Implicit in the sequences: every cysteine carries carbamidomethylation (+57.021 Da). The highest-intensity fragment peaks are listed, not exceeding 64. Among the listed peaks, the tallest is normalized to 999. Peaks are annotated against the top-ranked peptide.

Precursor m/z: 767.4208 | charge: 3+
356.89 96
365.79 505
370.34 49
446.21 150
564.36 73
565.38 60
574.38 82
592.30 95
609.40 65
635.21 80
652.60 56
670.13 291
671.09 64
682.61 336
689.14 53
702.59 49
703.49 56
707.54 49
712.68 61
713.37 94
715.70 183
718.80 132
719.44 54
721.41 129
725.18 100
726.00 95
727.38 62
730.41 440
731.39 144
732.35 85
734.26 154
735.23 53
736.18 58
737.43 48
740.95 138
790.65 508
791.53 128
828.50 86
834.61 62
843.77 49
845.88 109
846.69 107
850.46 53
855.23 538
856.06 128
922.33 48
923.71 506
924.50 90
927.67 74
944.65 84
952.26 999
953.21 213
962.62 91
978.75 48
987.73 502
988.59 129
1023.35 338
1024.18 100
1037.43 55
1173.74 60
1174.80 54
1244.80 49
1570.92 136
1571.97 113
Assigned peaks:
- y4, 446.21
- y6 +QR, 730.41
- y6^2+, 365.79
- y8 +VD, 944.65
- y13^2+, 734.26
- y14^2+ +L, 790.65
- y15^2+ +E, 855.23
- y16^2+ +H, 923.71
- y17^2+ +G, 952.26
- y17^3+, 635.21
- y18^2+ +A, 987.73
- y19^2+ +A, 1023.35
- y19^3+, 682.61
- y20^3+ +V, 715.70
- b6, 592.30
- b7 +E, 721.41
- b8 +L, 834.61
- b9 +Q, 962.62
- b15, 1570.92
- b16^2+ +Q, 850.46
- y6-NH3, 713.37
- y7-NH3, 828.50
- y13-H2O^2+, 725.18
- y18-H2O^2+, 978.75
- b6-H2O, 574.38
- b7-H2O, 703.49
- b14-H2O^2+, 719.44
- a4, 370.34
- y12^2+ or b13-H2O^2+, 670.13
- y6 M+1, 731.39
- b15 M+1, 1571.97
Best match: K(fo)VAAGHELQPLAIVDQRPSSR - 60% / (fo)-KVAAGHELQPLAIVDQRPSSR - 30%
Neutral mass: 2299.241 Da

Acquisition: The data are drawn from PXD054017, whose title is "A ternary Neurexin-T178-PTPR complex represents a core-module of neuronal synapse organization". The study's record names Mus musculus and Rattus norvegicus. Conditions of this sample: material: brain membrane fraction; treatment: affinity purification with anti-NXPH3; method: Orbitrap Elite, CID top10. Digestion enzyme: trypsin. Precursors were fragmented using CID. The fragment scans are low resolution (about ±0.5 m/z).